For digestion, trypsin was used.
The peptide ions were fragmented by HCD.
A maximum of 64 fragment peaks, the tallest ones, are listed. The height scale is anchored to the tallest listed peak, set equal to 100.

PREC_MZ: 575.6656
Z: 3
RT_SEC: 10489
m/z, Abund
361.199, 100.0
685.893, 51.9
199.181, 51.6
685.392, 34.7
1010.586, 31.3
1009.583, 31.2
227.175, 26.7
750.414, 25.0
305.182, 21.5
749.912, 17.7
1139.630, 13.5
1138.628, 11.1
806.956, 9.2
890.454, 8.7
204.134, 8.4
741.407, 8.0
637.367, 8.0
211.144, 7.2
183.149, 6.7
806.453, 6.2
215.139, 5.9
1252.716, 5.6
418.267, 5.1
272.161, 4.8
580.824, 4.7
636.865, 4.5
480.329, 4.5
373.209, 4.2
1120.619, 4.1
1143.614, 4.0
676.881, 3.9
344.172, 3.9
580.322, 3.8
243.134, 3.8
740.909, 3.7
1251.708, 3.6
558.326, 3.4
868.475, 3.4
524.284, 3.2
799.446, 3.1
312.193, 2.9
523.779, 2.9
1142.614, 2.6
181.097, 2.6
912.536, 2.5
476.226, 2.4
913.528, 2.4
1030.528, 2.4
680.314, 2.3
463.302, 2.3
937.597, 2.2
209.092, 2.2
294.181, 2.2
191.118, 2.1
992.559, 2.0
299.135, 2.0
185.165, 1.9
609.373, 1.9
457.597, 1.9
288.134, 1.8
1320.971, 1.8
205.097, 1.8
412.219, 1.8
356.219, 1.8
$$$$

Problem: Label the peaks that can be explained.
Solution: y2 +WR = 361.20 | y3 +D = 476.23 | y5 +GF = 680.31 | y7 +PL = 890.45 | y8++ +R = 523.78 | y9++ +I = 580.32 | y10++ +L = 636.87 | y11++ +P = 685.39 | y12++ +E = 749.91 | y13++ +L = 806.45 | b2 +LL = 227.18 | b3 +E = 356.22 | y2-NH3 = 344.17 | y9-NH3 = 1142.61 | y11-NH3++ = 676.88 | y12-H2O++ = 740.91 | y12-NH3++ = 741.41 | a2 = 199.18 | int PL-CO = 183.15 | int GF = 205.10 | int PL = 211.14 | int LE-CO = 215.14 | int LE = 243.13 | int PLIR = 480.33 | y8++ isotope = 524.28 | y9++ isotope = 580.82 | y11++ isotope = 685.89 | y12++ isotope = 750.41 | y13++ isotope = 806.96

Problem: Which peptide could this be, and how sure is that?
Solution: LLEPLIRPLGFDWR
ID confidence: 99%

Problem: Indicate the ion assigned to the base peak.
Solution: m/z 361.199 is labelled y2, which refers to the last 2 residues (WR), charge 1+.